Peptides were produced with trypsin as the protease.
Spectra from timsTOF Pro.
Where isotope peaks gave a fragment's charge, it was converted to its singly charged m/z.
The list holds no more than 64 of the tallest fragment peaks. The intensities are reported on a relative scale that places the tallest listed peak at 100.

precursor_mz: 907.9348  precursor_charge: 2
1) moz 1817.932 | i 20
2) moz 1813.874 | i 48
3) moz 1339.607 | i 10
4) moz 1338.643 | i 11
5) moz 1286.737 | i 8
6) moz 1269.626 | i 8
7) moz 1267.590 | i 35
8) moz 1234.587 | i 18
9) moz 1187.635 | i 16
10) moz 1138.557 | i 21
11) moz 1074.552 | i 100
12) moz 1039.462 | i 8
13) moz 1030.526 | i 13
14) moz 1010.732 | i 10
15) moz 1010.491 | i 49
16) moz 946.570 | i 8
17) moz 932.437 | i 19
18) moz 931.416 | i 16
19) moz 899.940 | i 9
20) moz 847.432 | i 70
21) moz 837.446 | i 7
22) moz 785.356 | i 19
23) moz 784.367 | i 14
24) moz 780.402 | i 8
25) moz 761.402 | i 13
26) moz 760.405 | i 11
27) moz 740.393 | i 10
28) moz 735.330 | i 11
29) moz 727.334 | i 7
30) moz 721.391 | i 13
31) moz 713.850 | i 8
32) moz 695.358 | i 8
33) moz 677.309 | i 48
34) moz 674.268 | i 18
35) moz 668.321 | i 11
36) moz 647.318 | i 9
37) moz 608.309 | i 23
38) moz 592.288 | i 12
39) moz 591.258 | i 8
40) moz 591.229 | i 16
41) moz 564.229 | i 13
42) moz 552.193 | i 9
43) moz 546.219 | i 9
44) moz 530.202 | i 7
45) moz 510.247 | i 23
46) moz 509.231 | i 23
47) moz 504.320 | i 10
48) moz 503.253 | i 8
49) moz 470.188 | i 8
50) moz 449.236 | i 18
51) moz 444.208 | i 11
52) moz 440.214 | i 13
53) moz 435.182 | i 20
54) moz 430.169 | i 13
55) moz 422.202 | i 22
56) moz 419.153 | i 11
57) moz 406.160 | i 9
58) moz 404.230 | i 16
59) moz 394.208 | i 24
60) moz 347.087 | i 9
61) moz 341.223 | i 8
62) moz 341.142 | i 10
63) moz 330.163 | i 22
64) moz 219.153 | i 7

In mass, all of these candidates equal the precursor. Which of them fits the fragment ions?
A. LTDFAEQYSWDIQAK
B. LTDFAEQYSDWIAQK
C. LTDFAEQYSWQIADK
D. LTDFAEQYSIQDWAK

Best fit: D
The b and y ions that match come to 8 for A, 8 for B, 8 for C and 10 for D.

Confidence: almost certain, 99%
Assigned peaks:
330.163 b3
404.230 y3
444.208 int. SIQD
647.318 y5
677.309 b6
760.405 y6
847.432 y7
1010.491 y8
1138.557 y9
1267.590 y10
1338.643 y11